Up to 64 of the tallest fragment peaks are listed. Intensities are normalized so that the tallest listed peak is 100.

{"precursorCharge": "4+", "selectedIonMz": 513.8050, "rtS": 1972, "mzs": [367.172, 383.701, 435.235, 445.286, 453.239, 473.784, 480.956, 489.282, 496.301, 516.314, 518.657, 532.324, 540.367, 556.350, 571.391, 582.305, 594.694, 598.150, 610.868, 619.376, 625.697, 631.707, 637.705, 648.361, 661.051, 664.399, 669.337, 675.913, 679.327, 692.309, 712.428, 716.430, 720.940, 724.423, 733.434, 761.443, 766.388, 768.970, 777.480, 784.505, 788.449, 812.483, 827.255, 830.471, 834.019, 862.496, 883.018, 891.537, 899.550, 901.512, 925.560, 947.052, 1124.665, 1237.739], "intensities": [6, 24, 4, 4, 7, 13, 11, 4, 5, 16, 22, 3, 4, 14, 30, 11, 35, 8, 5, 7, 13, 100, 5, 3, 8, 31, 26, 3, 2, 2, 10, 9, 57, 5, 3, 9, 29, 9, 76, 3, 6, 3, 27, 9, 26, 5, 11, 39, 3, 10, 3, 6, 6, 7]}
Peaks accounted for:
y4 445.286
y5 +A 516.314
y7 +SL 716.430
y8 +N 830.471
y9 +A 901.512
y13^2 664.399
y14^2 +L 720.940
y14^3 480.956
y15^2 +L 777.480
y15^3 518.657
y16^2 +I 834.019
y16^3 556.350
y17^2 +D 891.537
y17^3 594.694
y19^3 +AQ 661.051
y14-NH3^2 712.428
y15-NH3^2 768.970
y17-NH3^2 883.018
y18-NH3^2 947.052
Putative peptide: AAQDILLARAKANSLAQLGK (high)
Theoretical neutral mass: 2051.1851 Da | Bond coverage: 11 of 19 | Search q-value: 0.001 | Protein match: Fructose-bisphosphate aldolase 1, chloroplastic (FBA1, Q9SJU4) | Organism: Arabidopsis thaliana | Residues whose order the peaks leave open: A2-Q3, A8-K11, S14-L15, Q17-K20

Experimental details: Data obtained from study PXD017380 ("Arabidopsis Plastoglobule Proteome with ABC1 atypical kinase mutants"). Source organism: Arabidopsis thaliana. Sample details: strain: Col-0; time: 2.5 weeks growth; medium: soil, 16 hour photoperiod. Cleavage enzyme: trypsin. Instrument: Q Exactive.